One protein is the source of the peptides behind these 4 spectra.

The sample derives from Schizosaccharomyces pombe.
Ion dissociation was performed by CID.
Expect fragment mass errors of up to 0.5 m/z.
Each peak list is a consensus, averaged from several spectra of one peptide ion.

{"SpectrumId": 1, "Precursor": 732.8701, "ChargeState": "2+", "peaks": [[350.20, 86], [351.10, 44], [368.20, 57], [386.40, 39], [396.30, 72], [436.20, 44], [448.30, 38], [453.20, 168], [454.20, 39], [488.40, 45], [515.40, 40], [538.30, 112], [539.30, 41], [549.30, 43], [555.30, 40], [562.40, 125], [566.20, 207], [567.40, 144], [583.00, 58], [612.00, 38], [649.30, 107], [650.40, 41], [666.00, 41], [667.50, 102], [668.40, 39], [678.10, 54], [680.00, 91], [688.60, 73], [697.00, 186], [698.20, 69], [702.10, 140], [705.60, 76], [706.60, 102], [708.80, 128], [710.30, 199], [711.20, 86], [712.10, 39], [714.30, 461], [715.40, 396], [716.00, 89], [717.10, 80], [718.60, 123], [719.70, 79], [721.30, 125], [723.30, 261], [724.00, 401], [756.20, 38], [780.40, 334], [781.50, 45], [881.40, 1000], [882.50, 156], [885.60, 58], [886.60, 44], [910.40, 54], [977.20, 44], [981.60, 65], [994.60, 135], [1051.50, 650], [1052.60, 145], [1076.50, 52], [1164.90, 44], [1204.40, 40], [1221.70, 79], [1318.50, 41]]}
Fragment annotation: b4-18 at 396.30; y4 at 448.30; b5-18 at 453.20; y5 at 562.40; b6-18 at 566.20; y11^2 at 583.00; b7-18 at 667.50; p-18^2 at 724.00; b8 at 756.20; y7 at 780.40; y7 M+1 at 781.50; y8 at 881.40; y8 M+1 at 882.50; b9-18 at 885.60; y9 at 994.60; y10 at 1051.50; y10 M+1 at 1052.60; y12 at 1221.70
ID: ENGIGITAFNETAK
Certainty: very strong, 99%

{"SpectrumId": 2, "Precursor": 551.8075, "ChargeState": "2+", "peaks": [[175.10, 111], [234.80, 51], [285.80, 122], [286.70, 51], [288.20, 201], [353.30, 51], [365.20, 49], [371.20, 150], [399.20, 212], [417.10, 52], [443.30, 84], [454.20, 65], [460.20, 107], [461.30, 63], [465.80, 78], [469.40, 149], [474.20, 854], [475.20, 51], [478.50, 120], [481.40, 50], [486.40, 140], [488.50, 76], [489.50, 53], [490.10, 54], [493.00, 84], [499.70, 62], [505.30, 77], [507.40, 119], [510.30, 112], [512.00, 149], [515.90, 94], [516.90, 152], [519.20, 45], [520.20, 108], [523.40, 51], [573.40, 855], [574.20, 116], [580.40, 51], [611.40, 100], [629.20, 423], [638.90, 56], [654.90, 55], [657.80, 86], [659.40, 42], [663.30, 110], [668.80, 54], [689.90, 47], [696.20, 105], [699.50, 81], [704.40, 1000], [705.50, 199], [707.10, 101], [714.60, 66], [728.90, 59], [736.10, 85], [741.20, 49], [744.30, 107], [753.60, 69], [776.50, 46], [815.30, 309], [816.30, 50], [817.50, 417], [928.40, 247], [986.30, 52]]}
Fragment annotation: y1 at 175.10; y2 at 288.20; a4 at 371.20; b4 at 399.20; y3 at 474.20; y3 M+1 at 475.20; y4 at 573.40; b6-18 at 611.40; b6 at 629.20; y5 at 704.40; y5 M+1 at 705.50; b7 at 815.30; b7 M+1 at 816.30; y6 at 817.50; b8 at 928.40
ID: ADVLMVWIR
Certainty: very strong, 99%

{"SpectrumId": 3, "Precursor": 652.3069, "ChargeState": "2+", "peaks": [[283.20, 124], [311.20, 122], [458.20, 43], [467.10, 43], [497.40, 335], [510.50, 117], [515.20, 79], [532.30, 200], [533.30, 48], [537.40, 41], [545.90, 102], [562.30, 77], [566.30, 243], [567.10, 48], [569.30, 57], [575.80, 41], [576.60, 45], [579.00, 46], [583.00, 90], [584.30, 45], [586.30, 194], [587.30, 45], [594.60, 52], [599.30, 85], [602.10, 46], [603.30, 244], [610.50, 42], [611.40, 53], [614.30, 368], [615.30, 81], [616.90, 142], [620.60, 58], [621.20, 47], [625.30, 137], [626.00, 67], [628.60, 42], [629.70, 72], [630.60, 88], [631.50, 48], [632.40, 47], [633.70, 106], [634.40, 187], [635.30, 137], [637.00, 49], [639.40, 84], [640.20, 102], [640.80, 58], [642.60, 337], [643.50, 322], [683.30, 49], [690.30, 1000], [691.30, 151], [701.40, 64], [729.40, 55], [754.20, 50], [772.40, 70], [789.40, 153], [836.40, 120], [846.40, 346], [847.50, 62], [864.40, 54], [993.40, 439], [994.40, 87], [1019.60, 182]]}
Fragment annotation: a2 at 283.20; b2 at 311.20; b3 at 458.20; y9^2 at 497.40; y4 at 532.30; y4 M+1 at 533.30; y5-17 or a5 at 586.30; y5 at 603.30; b5 at 614.30; b5 M+1 at 615.30; b6-18 at 683.30; y6 at 690.30; y6 M+1 at 691.30; b6 at 701.40; y7 at 789.40; y8 at 846.40; y8 M+1 at 847.50; y9 at 993.40; y9 M+1 at 994.40
ID: FYFGVSANQDR
Certainty: very strong, 99%

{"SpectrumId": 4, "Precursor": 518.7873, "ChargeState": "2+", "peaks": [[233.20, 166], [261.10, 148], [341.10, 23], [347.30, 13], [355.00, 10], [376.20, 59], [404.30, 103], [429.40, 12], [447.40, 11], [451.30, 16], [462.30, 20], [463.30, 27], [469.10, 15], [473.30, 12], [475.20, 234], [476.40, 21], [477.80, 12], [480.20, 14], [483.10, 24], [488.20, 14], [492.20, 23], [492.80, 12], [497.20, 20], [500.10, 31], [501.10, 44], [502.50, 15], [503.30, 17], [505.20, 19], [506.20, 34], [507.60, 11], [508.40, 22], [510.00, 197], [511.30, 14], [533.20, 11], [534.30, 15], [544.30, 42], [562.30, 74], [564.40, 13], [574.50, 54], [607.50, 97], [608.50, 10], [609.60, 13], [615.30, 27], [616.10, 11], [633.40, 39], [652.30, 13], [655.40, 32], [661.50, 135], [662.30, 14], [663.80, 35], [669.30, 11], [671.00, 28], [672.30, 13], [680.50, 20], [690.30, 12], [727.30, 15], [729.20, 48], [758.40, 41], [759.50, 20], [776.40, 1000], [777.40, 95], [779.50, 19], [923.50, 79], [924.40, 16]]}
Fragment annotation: a2 at 233.20; b2 at 261.10; b3 at 376.20; y4 at 404.30; y9^2 at 462.30; b4 at 463.30; y5 at 475.20; y5 M+1 at 476.40; p-18^2 at 510.00; b5-18 at 544.30; b5 at 562.30; y6 at 574.50; b6-18 at 615.30; b6 at 633.40; y7 at 661.50; y8-18 at 758.40; y8 at 776.40; b8 at 777.40; y9 at 923.50; y9 M+1 at 924.40
ID: IFDSVAGSLK
Certainty: very strong, 99%

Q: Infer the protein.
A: U3 small nucleolar RNA-associated protein 5 (utp5, Q9HE11).

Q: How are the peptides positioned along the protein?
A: ENGIGITAFNETAK (16-29), IFDSVAGSLK (45-54), FYFGVSANQDR (220-230), ADVLMVWIR (519-527).

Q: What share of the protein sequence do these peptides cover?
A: 44 of its 666 residues (7%).